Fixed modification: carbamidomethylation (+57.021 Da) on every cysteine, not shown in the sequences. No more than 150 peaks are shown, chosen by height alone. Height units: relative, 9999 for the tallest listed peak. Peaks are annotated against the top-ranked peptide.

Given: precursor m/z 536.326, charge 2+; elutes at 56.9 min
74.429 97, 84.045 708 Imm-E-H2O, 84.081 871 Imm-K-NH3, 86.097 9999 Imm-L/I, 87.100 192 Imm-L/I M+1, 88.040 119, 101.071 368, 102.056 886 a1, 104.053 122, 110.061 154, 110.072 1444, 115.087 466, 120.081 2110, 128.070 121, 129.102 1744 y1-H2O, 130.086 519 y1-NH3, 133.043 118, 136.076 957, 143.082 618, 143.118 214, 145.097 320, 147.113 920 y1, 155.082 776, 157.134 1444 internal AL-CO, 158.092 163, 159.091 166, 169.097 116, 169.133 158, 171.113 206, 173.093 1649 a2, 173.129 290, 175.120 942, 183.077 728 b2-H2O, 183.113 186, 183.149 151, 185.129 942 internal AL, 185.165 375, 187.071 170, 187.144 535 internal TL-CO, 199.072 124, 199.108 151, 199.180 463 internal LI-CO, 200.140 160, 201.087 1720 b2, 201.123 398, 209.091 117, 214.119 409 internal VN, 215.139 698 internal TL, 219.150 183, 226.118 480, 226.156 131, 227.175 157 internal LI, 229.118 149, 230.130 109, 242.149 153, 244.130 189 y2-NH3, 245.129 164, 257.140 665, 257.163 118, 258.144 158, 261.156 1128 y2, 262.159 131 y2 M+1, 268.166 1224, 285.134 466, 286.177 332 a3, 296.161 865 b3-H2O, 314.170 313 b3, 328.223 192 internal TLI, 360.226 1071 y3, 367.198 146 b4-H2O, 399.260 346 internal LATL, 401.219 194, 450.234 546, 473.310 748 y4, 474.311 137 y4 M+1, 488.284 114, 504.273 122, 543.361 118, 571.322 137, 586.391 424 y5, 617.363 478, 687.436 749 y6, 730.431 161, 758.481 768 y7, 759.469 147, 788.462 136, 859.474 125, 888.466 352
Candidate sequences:
1. EALATLIVNK (prob. 0.99)
Formula: C48H86N12O15
Explained intensity: 63%
Backbone bonds with an ion: 8 of 9
Source protein: Chaperonin GroEL (groEL, G9FI54)
Species: Phaeocystis antarctica
Order taken from the database: E1-A2

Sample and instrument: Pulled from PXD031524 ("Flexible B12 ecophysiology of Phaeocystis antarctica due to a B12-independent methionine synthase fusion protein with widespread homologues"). The sample was prepared from Phaeocystis antarctica. The proteins were cleaved with trypsin. Run on Q Exactive.